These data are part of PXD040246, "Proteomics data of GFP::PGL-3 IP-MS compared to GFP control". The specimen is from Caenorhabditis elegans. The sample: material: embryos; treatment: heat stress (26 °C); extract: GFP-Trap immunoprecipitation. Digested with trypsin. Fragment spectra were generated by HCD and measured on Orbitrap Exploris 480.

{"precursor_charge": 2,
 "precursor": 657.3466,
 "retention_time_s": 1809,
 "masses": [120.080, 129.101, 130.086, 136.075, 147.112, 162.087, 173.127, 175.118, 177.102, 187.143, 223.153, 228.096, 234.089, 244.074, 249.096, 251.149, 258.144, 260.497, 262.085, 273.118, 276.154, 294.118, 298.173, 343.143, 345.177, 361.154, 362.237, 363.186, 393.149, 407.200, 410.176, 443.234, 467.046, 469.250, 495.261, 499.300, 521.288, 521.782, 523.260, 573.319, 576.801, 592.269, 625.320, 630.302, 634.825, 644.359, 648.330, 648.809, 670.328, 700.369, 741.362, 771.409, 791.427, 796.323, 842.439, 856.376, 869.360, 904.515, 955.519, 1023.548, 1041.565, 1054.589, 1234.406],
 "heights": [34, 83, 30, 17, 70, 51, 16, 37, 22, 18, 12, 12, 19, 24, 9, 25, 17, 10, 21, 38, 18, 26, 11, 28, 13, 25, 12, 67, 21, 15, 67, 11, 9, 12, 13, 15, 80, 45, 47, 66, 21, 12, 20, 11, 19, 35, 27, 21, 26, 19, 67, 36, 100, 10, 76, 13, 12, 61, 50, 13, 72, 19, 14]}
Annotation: 120.080 -> F immonium, 129.101 -> y1-H2O, 130.086 -> y1-NH3, 147.112 -> y1, 223.153 -> internal HL-CO, 251.149 -> internal HL, 258.144 -> y2-H2O, 273.118 -> b2, 276.154 -> y2, 298.173 -> internal PIS, 345.177 -> y3-H2O, 363.186 -> y3, 393.149 -> b3-NH3, 410.176 -> b3, 469.250 -> internal HLFA, 495.261 -> a4, 521.288 -> y9++, 523.260 -> b4, 573.319 -> y5, 576.801 -> y10-NH3++, 644.359 -> y6, 648.330 -> precursor-H2O++, 670.328 -> b5, 741.362 -> b6, 791.427 -> y7, 904.515 -> y8, 1023.548 -> y9-H2O, 1041.565 -> y9
Proposed peptides:
1. [Carbamidomethyl]-SQHLFAPISEK (more likely than not)
Observed mass: 1312.679 Da